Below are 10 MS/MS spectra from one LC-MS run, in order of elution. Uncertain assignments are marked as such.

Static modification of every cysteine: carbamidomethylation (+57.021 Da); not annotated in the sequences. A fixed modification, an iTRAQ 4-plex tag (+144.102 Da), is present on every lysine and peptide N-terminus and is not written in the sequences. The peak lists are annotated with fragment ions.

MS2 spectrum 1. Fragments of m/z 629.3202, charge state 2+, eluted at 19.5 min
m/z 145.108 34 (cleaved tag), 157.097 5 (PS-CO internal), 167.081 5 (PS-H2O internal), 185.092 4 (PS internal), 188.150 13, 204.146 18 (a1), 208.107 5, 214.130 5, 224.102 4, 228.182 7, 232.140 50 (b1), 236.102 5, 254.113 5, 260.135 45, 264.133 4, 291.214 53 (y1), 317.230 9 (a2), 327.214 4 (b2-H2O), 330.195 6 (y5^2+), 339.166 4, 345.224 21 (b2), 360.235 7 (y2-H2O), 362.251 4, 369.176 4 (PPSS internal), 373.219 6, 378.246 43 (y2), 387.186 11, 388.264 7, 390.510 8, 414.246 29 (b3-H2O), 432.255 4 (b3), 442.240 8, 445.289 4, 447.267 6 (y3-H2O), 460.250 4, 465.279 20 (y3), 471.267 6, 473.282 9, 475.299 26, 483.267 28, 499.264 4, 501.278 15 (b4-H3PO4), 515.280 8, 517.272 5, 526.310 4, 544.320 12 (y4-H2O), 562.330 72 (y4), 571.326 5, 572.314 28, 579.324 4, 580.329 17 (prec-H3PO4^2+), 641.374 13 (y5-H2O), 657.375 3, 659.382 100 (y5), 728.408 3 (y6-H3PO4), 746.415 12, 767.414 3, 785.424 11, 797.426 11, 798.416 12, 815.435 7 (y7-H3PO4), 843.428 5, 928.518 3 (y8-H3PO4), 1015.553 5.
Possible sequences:
* SLSS[+79.9663]PPSSK, likely
* SLS[+79.9663]SPPSSK, unlikely

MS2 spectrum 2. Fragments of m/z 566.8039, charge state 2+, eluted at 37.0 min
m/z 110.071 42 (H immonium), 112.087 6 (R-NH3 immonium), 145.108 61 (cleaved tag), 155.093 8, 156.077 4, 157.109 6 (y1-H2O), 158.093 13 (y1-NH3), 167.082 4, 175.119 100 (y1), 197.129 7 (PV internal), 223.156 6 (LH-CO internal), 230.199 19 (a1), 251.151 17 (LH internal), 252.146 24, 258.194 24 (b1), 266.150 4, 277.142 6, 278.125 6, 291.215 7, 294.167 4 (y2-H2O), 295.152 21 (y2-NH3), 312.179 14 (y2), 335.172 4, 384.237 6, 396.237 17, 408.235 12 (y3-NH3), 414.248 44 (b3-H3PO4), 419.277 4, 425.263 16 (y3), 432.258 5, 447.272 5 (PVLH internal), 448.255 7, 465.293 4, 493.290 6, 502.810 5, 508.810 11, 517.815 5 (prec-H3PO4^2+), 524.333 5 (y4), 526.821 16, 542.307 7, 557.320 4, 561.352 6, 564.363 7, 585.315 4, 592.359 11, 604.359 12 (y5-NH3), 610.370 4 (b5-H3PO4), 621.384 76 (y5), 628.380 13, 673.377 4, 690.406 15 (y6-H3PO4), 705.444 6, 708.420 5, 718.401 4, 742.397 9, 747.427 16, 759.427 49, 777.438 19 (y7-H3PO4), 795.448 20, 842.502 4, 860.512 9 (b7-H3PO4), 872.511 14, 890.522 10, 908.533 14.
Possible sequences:
* LSS[+79.9663]PVLHR, probable
* LS[+79.9663]SPVLHR, unlikely
Modified residues: phosphorylation on S3

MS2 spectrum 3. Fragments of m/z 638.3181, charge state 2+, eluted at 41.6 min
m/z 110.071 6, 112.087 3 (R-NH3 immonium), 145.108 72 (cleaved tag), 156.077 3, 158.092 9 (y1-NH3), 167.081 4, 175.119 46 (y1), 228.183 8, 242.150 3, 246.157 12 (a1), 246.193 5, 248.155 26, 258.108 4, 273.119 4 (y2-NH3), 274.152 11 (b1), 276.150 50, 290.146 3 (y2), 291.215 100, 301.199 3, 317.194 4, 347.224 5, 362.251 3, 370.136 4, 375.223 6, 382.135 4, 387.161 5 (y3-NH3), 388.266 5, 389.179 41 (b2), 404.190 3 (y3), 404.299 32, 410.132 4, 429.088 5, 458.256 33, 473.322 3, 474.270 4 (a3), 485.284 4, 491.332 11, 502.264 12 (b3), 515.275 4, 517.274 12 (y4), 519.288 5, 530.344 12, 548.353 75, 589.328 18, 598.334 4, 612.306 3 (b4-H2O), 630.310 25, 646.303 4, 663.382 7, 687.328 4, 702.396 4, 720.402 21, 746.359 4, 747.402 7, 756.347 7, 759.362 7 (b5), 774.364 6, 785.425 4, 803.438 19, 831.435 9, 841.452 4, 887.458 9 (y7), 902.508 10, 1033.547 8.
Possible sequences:
* EDLQELNDR, confident
Modified residues: only the fixed ones

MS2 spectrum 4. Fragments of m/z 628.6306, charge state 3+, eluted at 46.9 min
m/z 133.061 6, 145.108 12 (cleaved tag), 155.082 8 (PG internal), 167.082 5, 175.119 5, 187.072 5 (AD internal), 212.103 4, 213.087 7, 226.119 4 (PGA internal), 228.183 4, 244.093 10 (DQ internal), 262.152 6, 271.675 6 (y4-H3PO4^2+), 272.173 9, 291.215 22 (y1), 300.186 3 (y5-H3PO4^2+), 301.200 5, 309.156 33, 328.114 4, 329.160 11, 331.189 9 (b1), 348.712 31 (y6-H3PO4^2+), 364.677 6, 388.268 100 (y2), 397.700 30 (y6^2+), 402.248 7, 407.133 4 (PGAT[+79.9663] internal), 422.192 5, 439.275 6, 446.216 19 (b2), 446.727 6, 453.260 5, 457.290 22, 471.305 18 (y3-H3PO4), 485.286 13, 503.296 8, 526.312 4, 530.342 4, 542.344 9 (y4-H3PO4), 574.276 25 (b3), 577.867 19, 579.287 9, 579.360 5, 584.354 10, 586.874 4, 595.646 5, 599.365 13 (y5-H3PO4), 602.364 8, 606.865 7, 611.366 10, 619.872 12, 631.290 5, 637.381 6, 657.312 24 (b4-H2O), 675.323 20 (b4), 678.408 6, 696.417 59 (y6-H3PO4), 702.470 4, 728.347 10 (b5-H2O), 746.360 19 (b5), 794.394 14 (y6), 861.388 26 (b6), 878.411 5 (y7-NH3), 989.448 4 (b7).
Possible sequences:
* WDQTADQTPGAT[+79.9663]PK, confident
Modified residues: phosphorylation on T12

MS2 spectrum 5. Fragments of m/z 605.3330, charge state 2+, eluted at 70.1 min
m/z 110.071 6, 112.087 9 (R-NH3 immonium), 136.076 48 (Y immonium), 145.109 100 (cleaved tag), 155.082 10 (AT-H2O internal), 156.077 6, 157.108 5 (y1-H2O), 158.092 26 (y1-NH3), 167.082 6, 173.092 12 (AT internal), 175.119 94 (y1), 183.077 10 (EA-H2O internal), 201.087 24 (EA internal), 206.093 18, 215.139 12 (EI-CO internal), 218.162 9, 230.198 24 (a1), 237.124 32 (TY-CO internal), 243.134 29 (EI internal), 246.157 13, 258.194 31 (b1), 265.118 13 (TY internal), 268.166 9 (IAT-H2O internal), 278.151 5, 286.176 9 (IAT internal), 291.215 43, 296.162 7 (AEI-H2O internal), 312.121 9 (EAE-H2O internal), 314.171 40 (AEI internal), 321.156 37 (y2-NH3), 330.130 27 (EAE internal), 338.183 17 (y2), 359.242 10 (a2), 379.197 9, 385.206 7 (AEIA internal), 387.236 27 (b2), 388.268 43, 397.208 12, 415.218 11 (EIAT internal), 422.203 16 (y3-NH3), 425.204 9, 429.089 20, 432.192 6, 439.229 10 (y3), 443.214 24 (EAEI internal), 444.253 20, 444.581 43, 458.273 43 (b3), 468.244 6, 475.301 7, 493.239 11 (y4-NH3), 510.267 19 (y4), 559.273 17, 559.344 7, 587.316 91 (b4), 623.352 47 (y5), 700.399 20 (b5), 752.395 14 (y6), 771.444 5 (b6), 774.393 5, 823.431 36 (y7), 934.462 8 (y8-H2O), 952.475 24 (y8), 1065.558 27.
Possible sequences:
* LEAEIATYR, confident
Modified residues: only the fixed ones

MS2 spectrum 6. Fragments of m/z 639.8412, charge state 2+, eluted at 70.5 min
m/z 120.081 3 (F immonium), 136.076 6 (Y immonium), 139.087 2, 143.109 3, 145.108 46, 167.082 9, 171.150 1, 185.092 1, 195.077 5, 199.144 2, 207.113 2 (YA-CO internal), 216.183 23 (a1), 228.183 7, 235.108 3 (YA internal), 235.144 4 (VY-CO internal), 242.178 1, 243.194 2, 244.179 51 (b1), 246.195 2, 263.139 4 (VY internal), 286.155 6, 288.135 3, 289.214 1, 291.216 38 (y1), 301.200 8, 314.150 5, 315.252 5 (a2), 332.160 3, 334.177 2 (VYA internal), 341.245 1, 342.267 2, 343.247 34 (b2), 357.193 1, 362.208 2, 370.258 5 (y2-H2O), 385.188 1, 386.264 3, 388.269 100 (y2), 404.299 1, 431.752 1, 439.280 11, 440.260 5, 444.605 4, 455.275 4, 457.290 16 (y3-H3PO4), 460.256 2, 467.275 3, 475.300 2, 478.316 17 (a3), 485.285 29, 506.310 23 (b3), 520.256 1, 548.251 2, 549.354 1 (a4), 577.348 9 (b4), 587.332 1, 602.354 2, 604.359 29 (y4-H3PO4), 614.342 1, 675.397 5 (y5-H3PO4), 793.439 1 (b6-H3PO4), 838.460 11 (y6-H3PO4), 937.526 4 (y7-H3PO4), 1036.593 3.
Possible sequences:
* VVYAFS[+79.9663]PK, confident
Modified residues: phosphorylation on S6

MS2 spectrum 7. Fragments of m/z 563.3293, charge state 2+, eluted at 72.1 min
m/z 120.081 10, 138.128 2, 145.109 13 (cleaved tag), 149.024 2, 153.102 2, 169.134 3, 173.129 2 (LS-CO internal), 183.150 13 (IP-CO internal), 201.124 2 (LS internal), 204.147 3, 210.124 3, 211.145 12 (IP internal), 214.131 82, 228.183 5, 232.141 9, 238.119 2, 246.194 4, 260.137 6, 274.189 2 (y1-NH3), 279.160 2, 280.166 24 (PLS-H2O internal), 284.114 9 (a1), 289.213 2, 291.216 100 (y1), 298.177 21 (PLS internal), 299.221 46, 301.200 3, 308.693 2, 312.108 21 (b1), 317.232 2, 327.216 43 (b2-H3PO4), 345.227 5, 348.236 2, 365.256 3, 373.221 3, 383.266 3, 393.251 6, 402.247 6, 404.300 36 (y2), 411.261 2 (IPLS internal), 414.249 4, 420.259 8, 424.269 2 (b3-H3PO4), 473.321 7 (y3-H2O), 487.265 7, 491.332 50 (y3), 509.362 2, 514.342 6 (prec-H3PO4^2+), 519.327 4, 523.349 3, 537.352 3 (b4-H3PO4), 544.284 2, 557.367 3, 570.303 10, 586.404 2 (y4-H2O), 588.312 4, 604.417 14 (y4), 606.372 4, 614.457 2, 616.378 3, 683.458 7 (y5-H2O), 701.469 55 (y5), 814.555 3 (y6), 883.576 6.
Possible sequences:
* S[+79.9663]IPLSIK, likely
* S[+79.9663]LPLSLK, unlikely

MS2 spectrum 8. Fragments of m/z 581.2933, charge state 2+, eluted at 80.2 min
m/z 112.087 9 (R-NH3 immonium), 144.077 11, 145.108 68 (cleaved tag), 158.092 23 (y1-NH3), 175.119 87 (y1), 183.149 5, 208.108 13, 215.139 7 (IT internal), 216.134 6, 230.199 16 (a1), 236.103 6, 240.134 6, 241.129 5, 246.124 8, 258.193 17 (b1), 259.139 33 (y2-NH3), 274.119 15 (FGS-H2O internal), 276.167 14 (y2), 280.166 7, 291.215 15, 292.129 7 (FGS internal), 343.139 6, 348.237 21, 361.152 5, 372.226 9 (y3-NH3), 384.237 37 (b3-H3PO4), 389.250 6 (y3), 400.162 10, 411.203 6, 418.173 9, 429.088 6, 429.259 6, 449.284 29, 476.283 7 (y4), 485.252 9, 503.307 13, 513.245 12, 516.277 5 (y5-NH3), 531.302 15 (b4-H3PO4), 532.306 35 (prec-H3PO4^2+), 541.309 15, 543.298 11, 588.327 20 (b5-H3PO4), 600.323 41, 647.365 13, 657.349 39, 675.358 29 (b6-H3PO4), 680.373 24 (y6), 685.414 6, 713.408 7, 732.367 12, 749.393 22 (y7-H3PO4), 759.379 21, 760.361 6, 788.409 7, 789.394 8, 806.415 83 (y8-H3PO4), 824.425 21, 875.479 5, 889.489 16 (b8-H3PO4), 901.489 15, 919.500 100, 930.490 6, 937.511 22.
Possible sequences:
* LGS[+79.9663]FGSITR, confident
Modified residues: phosphorylation on S3

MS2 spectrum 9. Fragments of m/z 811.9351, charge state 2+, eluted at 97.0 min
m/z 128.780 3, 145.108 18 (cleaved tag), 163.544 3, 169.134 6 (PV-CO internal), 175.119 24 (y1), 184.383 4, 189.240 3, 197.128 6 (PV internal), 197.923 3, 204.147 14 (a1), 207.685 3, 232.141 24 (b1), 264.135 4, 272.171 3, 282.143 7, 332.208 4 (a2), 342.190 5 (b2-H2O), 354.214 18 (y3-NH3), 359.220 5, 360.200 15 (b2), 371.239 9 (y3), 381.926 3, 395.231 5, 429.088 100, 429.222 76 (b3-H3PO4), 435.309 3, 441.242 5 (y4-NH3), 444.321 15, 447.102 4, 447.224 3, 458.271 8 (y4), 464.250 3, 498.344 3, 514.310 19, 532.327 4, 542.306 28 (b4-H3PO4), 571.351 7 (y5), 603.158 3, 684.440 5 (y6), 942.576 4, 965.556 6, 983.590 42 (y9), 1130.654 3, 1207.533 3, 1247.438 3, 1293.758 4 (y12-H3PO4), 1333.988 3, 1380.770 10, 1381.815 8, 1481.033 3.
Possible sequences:
* SQS[+79.9663]LPTTLLSPVR, confident
Modified residues: phosphorylation on S3

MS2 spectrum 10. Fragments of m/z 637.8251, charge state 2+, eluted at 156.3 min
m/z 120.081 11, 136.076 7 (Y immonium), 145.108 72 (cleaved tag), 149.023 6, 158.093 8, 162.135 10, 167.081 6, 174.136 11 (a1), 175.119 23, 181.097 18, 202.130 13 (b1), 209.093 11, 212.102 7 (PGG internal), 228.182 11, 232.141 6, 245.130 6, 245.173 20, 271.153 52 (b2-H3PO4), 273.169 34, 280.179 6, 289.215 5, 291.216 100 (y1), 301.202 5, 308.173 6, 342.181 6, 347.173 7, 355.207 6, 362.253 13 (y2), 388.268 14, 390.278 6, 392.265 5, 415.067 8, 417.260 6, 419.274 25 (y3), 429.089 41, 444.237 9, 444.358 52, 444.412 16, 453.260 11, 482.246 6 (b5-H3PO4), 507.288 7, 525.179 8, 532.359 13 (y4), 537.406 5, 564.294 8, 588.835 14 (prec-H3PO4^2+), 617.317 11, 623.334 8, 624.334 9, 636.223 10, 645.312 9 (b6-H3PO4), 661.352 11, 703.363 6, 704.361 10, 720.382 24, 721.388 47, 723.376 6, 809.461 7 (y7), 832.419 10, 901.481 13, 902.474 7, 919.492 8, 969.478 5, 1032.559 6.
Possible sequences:
* GS[+79.9663]PGGYLGAK, confident
Modified residues: phosphorylation on S2

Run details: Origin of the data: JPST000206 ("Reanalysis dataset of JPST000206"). The sample under study is from Homo sapiens. Quantitative phosphoproteomics comparing a metastatic clone of the colorectal cancer cell line HCT116 with its non-metastatic parent clone. Conditions of this sample: strain: HCT116; material: cells; extract: IMAC phosphopeptide enrichment; itraq mix: metastatic clone (116, 117) and non-metastatic parent clone (114, 115). Digestion: trypsin. Note that the instrument was LTQ Orbitrap Velos.